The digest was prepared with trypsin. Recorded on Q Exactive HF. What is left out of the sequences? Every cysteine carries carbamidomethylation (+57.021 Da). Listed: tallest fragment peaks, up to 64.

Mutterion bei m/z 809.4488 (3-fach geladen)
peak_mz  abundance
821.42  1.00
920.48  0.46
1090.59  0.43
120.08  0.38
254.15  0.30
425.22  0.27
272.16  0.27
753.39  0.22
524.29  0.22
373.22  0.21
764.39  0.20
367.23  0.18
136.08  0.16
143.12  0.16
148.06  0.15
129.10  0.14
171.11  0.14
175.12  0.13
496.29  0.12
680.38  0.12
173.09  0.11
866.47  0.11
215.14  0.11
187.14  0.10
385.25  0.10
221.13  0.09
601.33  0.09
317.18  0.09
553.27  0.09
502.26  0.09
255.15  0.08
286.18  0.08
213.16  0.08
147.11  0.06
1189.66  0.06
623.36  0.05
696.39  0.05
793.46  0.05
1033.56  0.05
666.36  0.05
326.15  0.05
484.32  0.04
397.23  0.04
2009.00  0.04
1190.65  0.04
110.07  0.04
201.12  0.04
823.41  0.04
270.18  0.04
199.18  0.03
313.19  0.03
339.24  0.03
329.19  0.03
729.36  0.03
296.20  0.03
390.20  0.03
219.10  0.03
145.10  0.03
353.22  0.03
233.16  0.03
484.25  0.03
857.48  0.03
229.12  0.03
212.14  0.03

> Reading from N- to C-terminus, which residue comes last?
Arginine, symbol R.

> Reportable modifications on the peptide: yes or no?
No reportable modification.

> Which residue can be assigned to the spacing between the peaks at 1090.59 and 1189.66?
The interval measures 99.07 and matches valine (V), residue mass 99.07.

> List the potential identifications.
AVTIVETPPMVVVGIVGYVETPR - 99%

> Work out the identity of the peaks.
136.08 (imm(Y)), 143.12 (a2), 171.11 (b2), 175.12 (y1), 187.14 (int(TI-CO)), 201.12 (int(VT)), 213.16 (int(IV)), 215.14 (int(TI)), 229.12 (int(VE)), 254.15 (b3-H2O), 255.15 (y2-NH3), 270.18 (int(VGI)), 272.16 (b3), 326.15 (int(PPM)), 367.23 (b4-H2O), 373.22 (y3), 385.25 (b4), 425.22 (int(PPMV)), 484.25 (y4-H2O), 484.32 (b5), 502.26 (y4), 524.29 (int(PPMVV)), 601.33 (y5), 623.36 (int(PPMVVV)), 696.39 (b7-H2O), 764.39 (y6), 793.46 (b8-H2O), 821.42 (y7), 920.48 (y8), 1033.56 (y9), 1090.59 (y10), 1189.66 (y11)

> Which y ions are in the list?
y1, y3, y4, y5, y6, y7, y8, y9, y10 and y11.

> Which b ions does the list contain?
b2, b3, b4 and b5.

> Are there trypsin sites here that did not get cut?
No site was missed.

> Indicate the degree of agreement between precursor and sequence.
Error -1.9 ppm vs. calculated m/z 809.4503.